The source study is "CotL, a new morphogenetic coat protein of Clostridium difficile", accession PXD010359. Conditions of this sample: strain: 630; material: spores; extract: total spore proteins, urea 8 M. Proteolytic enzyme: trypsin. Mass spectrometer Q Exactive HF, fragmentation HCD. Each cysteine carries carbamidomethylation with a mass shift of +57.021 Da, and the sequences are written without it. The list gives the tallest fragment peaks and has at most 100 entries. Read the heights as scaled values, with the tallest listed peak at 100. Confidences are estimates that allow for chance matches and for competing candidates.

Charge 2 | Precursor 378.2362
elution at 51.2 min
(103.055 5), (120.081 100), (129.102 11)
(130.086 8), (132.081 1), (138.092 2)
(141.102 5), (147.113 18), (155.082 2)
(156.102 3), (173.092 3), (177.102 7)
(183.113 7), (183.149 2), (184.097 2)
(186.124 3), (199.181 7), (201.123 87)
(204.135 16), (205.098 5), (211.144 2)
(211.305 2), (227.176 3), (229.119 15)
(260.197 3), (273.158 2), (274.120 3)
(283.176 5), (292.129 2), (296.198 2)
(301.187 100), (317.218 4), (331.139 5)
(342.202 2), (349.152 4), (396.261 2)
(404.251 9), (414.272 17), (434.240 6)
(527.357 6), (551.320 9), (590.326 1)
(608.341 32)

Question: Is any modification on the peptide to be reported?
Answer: Nope.

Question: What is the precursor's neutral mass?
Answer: Applying (m/z − 1.00728) × 2 yields 754.458 Da.

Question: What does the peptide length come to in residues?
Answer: Residue count: 7.

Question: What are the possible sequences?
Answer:
  DLIIPGK [very strong, 99%]

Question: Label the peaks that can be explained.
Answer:
147.113,y1
204.135,y2
301.187,y3
414.272,y4
527.357,y5
229.119,b2
342.202,b3
129.102,y1-H2O
130.086,y1-NH3
186.124,y2-H2O
283.176,y3-H2O
396.261,y4-H2O
201.123,a2
155.082,int PG
183.149,int IP-CO
199.181,int LI-CO
211.144,int IP
227.176,int LI

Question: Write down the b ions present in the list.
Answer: b2 and b3.

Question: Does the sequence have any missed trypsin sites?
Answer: There are none.